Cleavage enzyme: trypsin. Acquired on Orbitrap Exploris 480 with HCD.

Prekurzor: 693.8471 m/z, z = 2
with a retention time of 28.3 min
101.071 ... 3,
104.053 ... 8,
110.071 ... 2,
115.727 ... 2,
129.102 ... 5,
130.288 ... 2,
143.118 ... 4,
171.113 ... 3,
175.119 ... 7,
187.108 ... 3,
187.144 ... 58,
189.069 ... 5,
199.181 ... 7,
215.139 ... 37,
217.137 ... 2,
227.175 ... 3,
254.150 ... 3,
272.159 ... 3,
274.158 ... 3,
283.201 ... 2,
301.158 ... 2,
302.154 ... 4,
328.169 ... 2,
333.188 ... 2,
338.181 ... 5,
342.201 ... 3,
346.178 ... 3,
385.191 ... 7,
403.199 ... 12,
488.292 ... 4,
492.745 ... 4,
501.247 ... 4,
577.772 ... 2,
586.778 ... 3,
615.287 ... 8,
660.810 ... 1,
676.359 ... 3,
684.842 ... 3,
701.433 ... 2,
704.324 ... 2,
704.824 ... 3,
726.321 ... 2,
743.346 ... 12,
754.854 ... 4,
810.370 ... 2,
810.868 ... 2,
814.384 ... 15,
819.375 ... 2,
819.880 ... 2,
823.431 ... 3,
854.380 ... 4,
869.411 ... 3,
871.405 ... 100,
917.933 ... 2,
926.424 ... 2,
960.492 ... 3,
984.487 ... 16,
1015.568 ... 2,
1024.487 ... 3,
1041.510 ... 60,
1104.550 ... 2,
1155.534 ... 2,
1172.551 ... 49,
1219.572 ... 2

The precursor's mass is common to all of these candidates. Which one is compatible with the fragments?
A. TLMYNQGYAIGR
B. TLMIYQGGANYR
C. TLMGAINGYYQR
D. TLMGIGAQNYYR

Final answer: D, TLMGIGAQNYYR. b and y ions that find a matching peak: 7 for A, 7 for B, 9 for C and 15 for D.

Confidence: high
Explained peaks:
  871.41 y7
  1041.51 y9
  187.14 a2
  1172.55 y10
  215.14 b2
  984.49 y8
  814.38 y6
  403.20 b4
  743.35 y5
  104.05 immonium M
  615.29 y4
  385.19 b4-H2O
  175.12 y1
  338.18 y2
  189.07 int MG
  143.12 int GI-CO
  854.38 y7-NH3
  501.25 y3
  302.15 int LMG
  492.75 y8 2+
  101.07 immonium Q
  171.11 int GI
  684.84 parent-H2O 2+
  586.78 y10 2+
  346.18 b3
  1024.49 y9-NH3
  869.41 b9-NH3
  328.17 b3-H2O
  1155.53 y10-NH3
  726.32 y5-NH3